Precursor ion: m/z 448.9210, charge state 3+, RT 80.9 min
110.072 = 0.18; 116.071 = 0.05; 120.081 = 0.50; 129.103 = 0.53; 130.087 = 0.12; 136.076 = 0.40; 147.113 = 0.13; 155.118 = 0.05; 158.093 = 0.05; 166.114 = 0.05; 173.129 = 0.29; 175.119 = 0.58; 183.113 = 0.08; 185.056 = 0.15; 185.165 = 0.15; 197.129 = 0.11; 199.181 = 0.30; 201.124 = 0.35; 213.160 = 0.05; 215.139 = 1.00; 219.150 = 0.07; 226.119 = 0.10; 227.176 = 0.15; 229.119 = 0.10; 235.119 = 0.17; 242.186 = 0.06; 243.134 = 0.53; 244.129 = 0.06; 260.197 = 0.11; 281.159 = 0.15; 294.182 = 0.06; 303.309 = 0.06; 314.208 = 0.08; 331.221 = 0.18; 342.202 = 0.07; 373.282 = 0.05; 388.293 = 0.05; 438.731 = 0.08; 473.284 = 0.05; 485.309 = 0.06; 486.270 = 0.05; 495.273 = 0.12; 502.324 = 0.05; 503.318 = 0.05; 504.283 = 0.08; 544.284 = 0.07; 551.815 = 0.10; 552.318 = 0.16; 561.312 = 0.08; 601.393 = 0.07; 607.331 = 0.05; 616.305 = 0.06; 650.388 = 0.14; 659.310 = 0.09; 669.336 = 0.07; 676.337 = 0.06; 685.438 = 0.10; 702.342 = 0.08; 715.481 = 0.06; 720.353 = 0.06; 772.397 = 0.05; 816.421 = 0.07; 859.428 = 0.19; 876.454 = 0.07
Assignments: 175.119 (y1 +R) | 331.221 (y2 +R) | 166.114 (y2++) | 561.312 (y4 +TE) | 281.159 (y4++) | 676.337 (y5 +D) | 876.454 (y7 +SI) | 438.731 (y7++) | 495.273 (y8++ +L) | 551.815 (y9++ +L) | 243.134 (b2 +LE) | 158.093 (y1-NH3) | 544.284 (y4-NH3) | 659.310 (y5-NH3) | 772.397 (y6-NH3) | 859.428 (y7-NH3) | 486.270 (y8-H2O++) | 607.331 (y10-H2O++) | 215.139 (a2) | 314.208 (int(LLS))
Plausible peptides:
#1 LELLSIDTERR | 99%
Calculated monoisotopic mass: 1343.7409 Da; Precursor mass error: +0.2 ppm; Cleavages seen: 7 of 10; From protein: Centrosomal protein of 135 kDa (Cep135, Q6P5D4); Position in protein: 909-919; Precursor neutral mass: 1343.741 Da; Order taken from the database: L1-E2, S5-I6, T8-E9

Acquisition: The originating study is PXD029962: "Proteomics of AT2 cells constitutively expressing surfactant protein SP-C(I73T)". The analysed material came from Mus musculus. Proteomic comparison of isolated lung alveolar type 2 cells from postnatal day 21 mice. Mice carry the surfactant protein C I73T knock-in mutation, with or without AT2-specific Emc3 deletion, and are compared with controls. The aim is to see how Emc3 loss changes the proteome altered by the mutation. Sample conditions: strain: C57BL/6J; material: isolated lung alveolar type 2 cells; genotype: Sftpc I73T knock-in (I73T/CreERT). Proteolysis was carried out with trypsin. Precursors were fragmented using HCD; instrument: Q Exactive HF.